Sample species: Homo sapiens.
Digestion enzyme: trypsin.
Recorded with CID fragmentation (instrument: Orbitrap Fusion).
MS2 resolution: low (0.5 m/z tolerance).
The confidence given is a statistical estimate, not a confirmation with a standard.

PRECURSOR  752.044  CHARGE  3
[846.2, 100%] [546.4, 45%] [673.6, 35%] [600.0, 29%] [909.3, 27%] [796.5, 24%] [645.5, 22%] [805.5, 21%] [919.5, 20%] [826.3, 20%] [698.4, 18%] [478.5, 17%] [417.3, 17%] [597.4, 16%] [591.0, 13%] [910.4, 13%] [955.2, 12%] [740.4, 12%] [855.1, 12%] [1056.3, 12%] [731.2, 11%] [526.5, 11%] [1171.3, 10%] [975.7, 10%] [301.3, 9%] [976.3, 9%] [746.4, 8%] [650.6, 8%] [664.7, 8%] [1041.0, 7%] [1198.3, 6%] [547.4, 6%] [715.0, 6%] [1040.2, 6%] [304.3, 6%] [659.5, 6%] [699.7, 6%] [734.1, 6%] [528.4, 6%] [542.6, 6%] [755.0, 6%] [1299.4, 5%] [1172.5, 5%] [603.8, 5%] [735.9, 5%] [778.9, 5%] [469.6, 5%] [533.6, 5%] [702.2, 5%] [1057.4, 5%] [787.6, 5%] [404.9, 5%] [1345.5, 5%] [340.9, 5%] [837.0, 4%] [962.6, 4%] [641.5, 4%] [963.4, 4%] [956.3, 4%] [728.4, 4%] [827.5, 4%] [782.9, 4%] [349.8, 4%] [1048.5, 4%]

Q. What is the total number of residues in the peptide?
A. Residues: 17.

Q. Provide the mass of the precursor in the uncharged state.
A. Using (m/z − 1.00728) × 3, the mass is 2253.110 Da.

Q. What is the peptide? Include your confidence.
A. [+229.1629]-APQATQEQDFYTVELER (prob. 0.99)

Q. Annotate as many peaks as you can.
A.
301.3	b1
304.3	y2
417.3	y3
478.5	b7²⁺
526.5	b3
542.6	b8²⁺
546.4	y4
547.4	y4 iso1
591.0	b9-H2O²⁺
597.4	b4
600.0	b9²⁺
645.5	y5
650.6	y10²⁺
673.6	b10²⁺
698.4	b5
715.0	y11²⁺
728.4	y6-H2O
746.4	y6
755.0	b11²⁺
778.9	y12²⁺
796.5	b12-H2O²⁺
805.5	b12²⁺
826.3	b6
827.5	b6 iso1
846.2	b13-H2O²⁺
855.1	b13²⁺
909.3	y7
910.4	y7 iso1
919.5	b14²⁺
976.3	b15²⁺